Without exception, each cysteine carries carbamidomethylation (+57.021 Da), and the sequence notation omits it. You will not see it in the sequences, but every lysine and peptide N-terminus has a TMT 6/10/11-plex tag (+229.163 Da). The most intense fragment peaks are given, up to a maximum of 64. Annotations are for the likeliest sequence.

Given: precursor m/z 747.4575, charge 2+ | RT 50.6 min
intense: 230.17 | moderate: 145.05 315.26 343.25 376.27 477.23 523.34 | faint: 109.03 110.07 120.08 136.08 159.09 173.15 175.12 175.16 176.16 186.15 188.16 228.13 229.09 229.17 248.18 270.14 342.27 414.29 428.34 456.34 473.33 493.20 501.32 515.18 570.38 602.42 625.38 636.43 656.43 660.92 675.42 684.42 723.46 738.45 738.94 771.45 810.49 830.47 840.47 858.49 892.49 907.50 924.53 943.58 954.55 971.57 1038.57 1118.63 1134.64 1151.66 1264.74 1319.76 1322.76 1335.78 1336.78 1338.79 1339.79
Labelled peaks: 230.17 = whole tag; 343.25 = b1; 315.26 = a1; 376.27 = y1; 523.34 = y2; 738.94 = prec-NH3²⁺; 456.34 = b2; 1151.66 = y8; 858.49 = b6; 570.38 = b3; 1038.57 = y7; 120.08 = immonium F; 723.46 = y4; 684.42 = b4; 636.43 = y3; 771.45 = b5; 971.57 = b7; 810.49 = y5; 924.53 = y6; 943.58 = a7; 738.45 = prec-H2O²⁺; 1118.63 = b8; 840.47 = b6-H2O; 656.43 = a4; 428.34 = a2; 228.13 = int(LN); 907.50 = y6-NH3; 1134.64 = y8-NH3; 229.09 = int(NN); 954.55 = b7-NH3
Peptide: ILNNSSIFK (99%)
Theoretical neutral mass: 1492.9019 Da
Precursor mass error: -1.0 ppm
Cleavages seen: 8 of 8
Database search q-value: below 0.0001
Taxon: Mus musculus
Residues the ladder does not order: none

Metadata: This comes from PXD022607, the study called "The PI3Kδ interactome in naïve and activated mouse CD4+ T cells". Biological source: Mus musculus. Conditions of this sample: material: CD4+ T cell blasts; extract: streptavidin affinity purification; mixed: p110δ-AviTag vs control pull-down, unstimulated vs TCR-stimulated. For digestion, trypsin was used. Mass spectrometer Q Exactive Plus, fragmentation HCD.